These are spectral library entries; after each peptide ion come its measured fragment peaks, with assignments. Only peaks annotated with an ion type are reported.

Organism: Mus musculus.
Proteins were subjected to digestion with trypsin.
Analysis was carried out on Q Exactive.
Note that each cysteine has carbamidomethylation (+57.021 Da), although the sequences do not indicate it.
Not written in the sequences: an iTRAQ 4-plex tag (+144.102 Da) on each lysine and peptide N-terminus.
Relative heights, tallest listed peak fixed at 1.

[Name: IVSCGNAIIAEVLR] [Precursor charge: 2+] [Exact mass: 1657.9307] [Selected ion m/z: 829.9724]
mz	rel_int	Ion
133.043	0.069	imm(C(cam))
145.108	0.916	intact tag
158.093	0.148	y1-NH3
175.119	1.000	y1
230.198	0.334	a1
243.109	0.067	int GNA
258.193	0.670	b1
271.176	0.123	y2-NH3
288.203	0.136	y2
300.155	0.055	int AEV
314.171	0.081	int IAE
329.267	0.055	a2
357.261	0.216	b2
387.272	0.237	y3
403.139	0.098	int CGNA
426.282	0.148	b3-H2O
444.295	0.104	b3
516.313	0.070	y4
586.313	0.061	b4-H2O
587.352	0.131	y5
700.437	0.203	y6
775.391	0.173	b6
813.519	0.151	y7
846.426	0.300	b7
884.556	0.153	y8
959.509	0.143	b8
998.597	0.088	y9
1055.621	0.418	y10
1215.653	0.287	y11
1302.683	0.740	y12
1401.751	0.537	y13
$$$$
Chance of being right: 99%

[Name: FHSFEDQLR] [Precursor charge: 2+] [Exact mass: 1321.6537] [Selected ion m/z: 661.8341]
mz	rel_int	Ion
110.071	0.430	imm(H)
120.081	0.080	imm(F)
145.109	0.689	intact tag
158.092	0.176	y1-NH3
175.119	0.744	y1
207.113	0.077	int SF-CO
225.098	0.188	int HS
235.107	0.066	int SF
244.093	0.087	int DQ
264.183	0.152	a1
271.176	0.100	y2-NH3
288.203	0.113	y2
292.177	0.229	b1
372.166	0.097	int HSF
398.251	0.107	y3-H2O
401.241	0.078	a2
416.261	0.979	y3
429.234	0.085	b2
454.205	0.077	b6(2+)
501.209	0.060	int HSFE
507.243	0.061	y8-H2O(2+)
531.289	0.263	y4
807.400	0.361	y6
876.415	0.077	y7-H2O
894.432	1.000	y7
907.405	0.118	b6
1013.475	0.088	y8-H2O
1014.470	0.101	y8-NH3
1031.490	0.866	y8
$$$$
Chance of being right: 99%

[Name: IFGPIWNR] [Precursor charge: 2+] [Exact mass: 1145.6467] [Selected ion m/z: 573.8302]
mz	rel_int	Ion
120.081	0.037	imm(F)
145.108	0.341	intact tag
158.092	0.047	y1-NH3
159.092	0.114	imm(W)
175.119	0.253	y1
183.149	0.067	int PI-CO
211.144	0.022	int PI
230.198	0.101	a1
258.193	0.143	b1
268.165	0.038	int GPI
272.135	0.070	y2-NH3
289.162	0.036	y2
301.129	0.030	int WN
302.149	0.031	int FGP
397.222	0.022	int PIW
405.261	0.028	b2
415.234	0.029	int FGPI
454.243	0.025	int GPIW
458.214	0.094	y3-NH3
462.283	0.089	b3
475.244	0.182	y3
588.325	0.025	y4
644.428	0.063	a5
668.352	0.047	y5-NH3
672.421	0.086	b5
685.378	0.191	y5
725.372	0.074	y6-NH3
742.399	0.401	y6
872.440	0.076	y7-NH3
889.467	1.000	y7
$$$$
Chance of being right: 99%